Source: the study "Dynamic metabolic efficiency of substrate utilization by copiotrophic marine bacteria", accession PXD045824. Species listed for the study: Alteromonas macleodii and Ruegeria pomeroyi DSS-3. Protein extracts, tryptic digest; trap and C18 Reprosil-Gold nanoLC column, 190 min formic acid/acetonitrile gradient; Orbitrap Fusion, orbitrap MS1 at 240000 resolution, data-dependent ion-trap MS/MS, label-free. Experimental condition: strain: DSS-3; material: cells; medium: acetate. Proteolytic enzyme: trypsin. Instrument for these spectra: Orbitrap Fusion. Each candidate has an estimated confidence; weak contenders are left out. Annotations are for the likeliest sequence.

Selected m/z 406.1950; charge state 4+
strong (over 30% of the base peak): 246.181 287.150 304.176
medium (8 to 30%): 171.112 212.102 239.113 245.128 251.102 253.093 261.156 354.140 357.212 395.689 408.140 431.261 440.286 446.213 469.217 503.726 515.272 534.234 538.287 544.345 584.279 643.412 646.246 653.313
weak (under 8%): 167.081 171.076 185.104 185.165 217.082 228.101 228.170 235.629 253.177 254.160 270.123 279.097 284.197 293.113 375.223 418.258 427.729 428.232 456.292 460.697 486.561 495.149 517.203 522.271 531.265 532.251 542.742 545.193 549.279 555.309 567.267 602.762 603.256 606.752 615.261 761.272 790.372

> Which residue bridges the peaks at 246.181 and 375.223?
gap=129.042; residue=glutamate (E); residue mass=129.043

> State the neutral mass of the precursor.
1620.751 Da, found by subtracting 1.00728 from the m/z and multiplying the difference by 4.

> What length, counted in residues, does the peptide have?
Its length is 13 residues.

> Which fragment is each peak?
ion	m/z
y(2) +VK	246.18
y(3) +E	375.22
y(4) +Y	538.29
y(5) +D	653.31
y(6) +H	790.37
y(6)²⁺	395.69
y(7)²⁺ +T	446.21
y(8)²⁺ +D	503.73
b(2) +FR	304.18
b(4) +PN	515.27
b(9)²⁺	542.74
y(2)-H2O	228.17
y(3)-H2O	357.21
y(10)-NH3²⁺	602.76
b(2)-NH3	287.15
b(9)-NH3²⁺	534.23
int(PN)	212.10
int(TD)	217.08
int(TH)	239.11
int(DY-CO)	251.10
int(HD)	253.09
int(RP)	254.16
int(DY)	279.10
int(YE)	293.11
int(DTH)	354.14
int(DYE)	408.14
int(THDY)	517.20

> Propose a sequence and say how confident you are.
FRPNTDTHDYEVK
Match probability: 0.99

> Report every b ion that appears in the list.
b2, b4 and b9.

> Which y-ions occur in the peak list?
y2, y3, y4, y5, y6, y7 and y8.